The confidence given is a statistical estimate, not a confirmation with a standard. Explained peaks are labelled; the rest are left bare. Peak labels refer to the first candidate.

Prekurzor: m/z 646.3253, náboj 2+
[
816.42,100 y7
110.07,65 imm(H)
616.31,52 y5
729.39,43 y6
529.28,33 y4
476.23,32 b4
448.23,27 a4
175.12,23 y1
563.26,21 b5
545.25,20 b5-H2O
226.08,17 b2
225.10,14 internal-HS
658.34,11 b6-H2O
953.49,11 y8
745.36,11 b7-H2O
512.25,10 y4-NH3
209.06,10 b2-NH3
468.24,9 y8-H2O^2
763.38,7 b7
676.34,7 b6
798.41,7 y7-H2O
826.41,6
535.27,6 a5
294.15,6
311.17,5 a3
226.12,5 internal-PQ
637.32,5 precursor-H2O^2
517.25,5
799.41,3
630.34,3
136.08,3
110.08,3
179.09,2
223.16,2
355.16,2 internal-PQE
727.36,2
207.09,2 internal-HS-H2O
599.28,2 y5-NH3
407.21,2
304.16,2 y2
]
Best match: [-17.0265]-QNIHSLSPQER (99%)
Modified residues: cyclisation to pyroglutamate on the N-terminus | Elemental formula: C54H86N18O19 | Precursor error: +3.4 ppm | Explained intensity: 94% | Order not shown by the fragments: Q1-N2, P8-Q9

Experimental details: This sample is of Homo sapiens origin. Enzymatic digestion was performed using trypsin. The technique used to fragment the peptides was HCD.